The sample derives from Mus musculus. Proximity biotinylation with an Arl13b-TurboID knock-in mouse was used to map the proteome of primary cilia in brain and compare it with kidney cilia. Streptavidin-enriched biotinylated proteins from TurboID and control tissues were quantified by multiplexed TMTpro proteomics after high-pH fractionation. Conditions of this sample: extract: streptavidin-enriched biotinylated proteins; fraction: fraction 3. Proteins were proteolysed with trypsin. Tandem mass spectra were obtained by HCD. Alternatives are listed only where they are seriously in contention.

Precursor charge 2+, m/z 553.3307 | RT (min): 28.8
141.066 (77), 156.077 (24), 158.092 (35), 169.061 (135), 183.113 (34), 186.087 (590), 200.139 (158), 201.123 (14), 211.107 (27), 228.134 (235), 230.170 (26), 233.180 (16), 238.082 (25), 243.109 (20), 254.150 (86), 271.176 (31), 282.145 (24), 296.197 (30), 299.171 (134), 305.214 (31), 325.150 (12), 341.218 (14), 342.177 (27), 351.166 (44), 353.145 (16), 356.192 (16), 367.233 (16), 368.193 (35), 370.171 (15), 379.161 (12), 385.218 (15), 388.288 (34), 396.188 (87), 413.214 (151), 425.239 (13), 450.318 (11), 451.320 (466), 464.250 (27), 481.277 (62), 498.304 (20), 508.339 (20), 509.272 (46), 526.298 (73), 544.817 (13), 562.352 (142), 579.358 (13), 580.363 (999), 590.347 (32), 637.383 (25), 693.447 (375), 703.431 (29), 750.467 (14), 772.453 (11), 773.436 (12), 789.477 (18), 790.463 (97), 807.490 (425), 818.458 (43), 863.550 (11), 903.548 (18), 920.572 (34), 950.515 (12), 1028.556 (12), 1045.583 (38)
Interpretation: ANINIEK(+304.21) (confidence 98%)
Mods: a TMTpro tag on K7
Share of listed intensity explained: 82%
Cleavages seen: 5 of 6
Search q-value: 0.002
Protein: Ras-related protein Rab-10 (Rab10, P61027)
Residues: 155-161
Species: Mus musculus
Order taken from the database: A1-N2
Peak annotations:
* 451.320 = y1 +K(+304.21)
* 580.363 = y2 +E
* 693.447 = y3 +I
* 807.490 = y4 +N
* 920.572 = y5 +I
* 186.087 = b2 +AN
* 299.171 = b3 +I
* 413.214 = b4 +N
* 526.298 = b5 +I
* 562.352 = y2-H2O
* 789.477 = y4-H2O
* 790.463 = y4-NH3
* 903.548 = y5-NH3
* 169.061 = b2-NH3
* 282.145 = b3-NH3
* 396.188 = b4-NH3
* 509.272 = b5-NH3
* 158.092 = a2
* 271.176 = a3
* 385.218 = a4
* 498.304 = a5
* 544.817 = precursor-NH3²⁺
* 200.139 = internal-NI-CO
* 228.134 = internal-NI
* 341.218 = internal-INI
* 342.177 = internal-NIN
* 305.214 = intact tag